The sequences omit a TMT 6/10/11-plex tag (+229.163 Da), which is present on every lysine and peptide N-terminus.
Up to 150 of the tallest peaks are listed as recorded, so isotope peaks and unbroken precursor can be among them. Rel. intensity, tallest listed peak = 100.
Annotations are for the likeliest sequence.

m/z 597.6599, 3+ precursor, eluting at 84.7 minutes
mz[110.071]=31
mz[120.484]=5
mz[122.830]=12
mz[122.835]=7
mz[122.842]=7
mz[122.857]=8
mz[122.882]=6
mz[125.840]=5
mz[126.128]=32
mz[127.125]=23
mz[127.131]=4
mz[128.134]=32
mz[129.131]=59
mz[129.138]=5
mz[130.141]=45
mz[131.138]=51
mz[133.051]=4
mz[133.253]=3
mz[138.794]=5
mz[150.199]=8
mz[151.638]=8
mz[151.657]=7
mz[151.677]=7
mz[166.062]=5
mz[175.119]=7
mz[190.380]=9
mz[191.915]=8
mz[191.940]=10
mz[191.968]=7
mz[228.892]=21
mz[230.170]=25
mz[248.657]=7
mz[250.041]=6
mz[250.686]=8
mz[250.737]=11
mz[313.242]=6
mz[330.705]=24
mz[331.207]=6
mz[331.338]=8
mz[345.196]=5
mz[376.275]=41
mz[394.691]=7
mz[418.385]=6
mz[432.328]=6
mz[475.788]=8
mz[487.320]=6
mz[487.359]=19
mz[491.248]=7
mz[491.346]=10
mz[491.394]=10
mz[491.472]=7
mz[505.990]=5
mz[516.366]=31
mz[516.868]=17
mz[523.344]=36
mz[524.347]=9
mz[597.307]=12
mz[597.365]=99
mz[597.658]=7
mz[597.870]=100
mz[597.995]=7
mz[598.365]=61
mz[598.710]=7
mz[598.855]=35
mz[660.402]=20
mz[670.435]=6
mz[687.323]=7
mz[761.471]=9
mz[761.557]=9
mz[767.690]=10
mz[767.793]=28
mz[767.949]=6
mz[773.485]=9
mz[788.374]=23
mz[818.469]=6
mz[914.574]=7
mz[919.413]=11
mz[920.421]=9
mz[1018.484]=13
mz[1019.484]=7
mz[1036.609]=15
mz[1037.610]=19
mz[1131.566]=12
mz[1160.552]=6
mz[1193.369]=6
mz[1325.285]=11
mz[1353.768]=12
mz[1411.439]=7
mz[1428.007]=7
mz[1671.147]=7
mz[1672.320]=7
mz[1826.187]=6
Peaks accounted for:
y1 +K 376.275
y2 +F 523.344
y3 +H 660.402
y3²⁺ 330.705
y4 +I 773.485
b5 687.323
b6 +T 788.374
b7 +M 919.413
b8 +V 1018.484
b9 +I 1131.566
precursor³⁺ 597.658
immonium H 110.071
whole tag 230.170
tag reporter 126.128
tag reporter 127.125
tag reporter 127.131
tag reporter 128.134
tag reporter 129.131
tag reporter 129.138
tag reporter 130.141
tag reporter 131.138
y3²⁺ isotope 331.207
y2 isotope 524.347
precursor³⁺ isotope 597.995
b7 isotope 920.421
b8 isotope 1019.484
Best hit: GDNGNTMVIHFK (98%)
Elemental formula: C73[13C]8H129N19[15N]2O22S; Calculated monoisotopic mass: 1789.9551 Da; Mass error: +1.6 ppm; Cleavages seen: 7 of 11; Measured neutral mass: 1789.958 Da; Order not shown by the fragments: G1-N5

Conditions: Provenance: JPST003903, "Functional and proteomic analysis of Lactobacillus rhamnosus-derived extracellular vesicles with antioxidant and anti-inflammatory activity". Organism of origin: Lacticaseibacillus rhamnosus. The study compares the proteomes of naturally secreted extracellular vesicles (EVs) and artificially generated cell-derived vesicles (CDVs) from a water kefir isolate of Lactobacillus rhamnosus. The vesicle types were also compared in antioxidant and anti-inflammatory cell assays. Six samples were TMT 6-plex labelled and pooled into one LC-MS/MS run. Proteins were digested with trypsin. Precursor fragmentation: HCD.